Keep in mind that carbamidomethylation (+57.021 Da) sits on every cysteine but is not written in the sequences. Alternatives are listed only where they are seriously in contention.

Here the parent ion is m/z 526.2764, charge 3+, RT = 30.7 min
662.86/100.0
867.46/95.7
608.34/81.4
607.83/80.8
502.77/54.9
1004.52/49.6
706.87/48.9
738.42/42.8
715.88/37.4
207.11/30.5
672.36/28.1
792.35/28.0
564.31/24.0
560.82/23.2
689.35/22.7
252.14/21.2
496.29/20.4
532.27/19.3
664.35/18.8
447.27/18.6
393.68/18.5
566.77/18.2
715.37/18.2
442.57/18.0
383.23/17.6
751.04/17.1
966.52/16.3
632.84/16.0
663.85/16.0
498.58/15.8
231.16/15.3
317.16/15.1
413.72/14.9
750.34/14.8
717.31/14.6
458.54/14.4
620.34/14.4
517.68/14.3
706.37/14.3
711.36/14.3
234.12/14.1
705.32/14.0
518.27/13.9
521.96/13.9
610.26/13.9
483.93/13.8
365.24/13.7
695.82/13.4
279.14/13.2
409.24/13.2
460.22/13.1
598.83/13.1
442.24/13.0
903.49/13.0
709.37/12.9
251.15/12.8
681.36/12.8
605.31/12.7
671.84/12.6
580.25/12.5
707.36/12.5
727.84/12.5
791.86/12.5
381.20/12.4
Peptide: FSQPLHEEIALHR
Confidence: 0.99
PTMs: none
Monoisotopic mass: 1575.8158 Da
Precursor error: -5.3 ppm
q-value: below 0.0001
Protein match: Mitogen-activated protein kinase kinase kinase 6 (MAP3K6, O95382)
Position in protein: 686-698
Taxon: Homo sapiens
Precursor neutral mass: 1575.807 Da
Residues the ladder does not order: S2-Q3, E8-I9, A10-R13
Fragment matches: 662.86 -> y_11-H2O++, 867.46 -> y_7, 607.83 -> y_10++, 502.77 -> y_8++, 1004.52 -> y_8, 706.87 -> y_12-NH3++, 738.42 -> y_6, 496.29 -> y_4, 532.27 -> b_9-H2O++, 715.37 -> y_12++, 706.37 -> y_12-H2O++, 460.22 -> b_4, 598.83 -> y_10-H2O++

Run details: Material from Homo sapiens was analysed. Digestion of the proteins employed trypsin. For these measurements the instrument was autoflex.